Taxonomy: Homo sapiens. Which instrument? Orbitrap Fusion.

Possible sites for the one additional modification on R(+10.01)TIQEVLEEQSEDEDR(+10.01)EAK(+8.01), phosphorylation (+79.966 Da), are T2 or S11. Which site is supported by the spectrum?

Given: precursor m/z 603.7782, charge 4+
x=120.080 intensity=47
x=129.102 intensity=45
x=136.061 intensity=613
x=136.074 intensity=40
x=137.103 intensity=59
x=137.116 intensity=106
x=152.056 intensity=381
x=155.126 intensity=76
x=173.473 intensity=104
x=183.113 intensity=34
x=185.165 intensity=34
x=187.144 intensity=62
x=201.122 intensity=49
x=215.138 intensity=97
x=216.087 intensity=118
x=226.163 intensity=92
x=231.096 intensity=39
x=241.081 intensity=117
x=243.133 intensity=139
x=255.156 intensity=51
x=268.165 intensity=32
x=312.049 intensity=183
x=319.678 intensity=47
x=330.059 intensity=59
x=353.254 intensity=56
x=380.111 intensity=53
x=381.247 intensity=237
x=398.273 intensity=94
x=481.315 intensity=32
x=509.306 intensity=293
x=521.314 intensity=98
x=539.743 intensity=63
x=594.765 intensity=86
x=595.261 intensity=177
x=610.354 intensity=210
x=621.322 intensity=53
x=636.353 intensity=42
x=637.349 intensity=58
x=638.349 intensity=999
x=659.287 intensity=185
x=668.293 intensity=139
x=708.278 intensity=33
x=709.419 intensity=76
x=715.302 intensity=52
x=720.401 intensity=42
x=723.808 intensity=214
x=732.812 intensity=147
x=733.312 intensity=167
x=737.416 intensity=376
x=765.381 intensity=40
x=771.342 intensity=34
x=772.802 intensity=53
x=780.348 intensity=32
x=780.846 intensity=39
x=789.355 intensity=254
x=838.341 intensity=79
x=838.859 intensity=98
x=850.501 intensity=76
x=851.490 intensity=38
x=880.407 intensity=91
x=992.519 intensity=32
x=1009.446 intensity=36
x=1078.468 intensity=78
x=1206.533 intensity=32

b4 at 509.306, b5 at 638.349 and b6 at 737.416 can be explained by S11 but not by T2. Site: S11. Peptide: R(+10.01)TIQEVLEEQS(+79.97)EDEDR(+10.01)EAK(+8.01).

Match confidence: very strong
Fragment assignments:
b5: 638.349
b6: 737.416
b4: 509.306
y13-H3PO4++: 789.355
b3: 381.247
a5: 610.354
y12-H3PO4++ iso1: 733.312
y12-H3PO4++: 732.812
y11-H3PO4++: 668.293
internal-LE: 243.133
y1-H2O: 137.116
y4: 521.314
internal-TI: 215.138
y2: 226.163
y7: 880.407
y13++: 838.341
y9-H3PO4: 1078.468
b7: 850.501
a6: 709.419
y1: 155.126
y9-H3PO4++: 539.743
internal-TI-CO: 187.144
a3: 353.254
y12-H2O++: 772.802
b5-NH3: 621.322
b4++: 255.156
b5++: 319.678
y6: 765.381
b7 iso1: 851.490
y8: 1009.446
y11-H2O++: 708.278
b2: 268.165
a4: 481.315
y10-H3PO4: 1206.533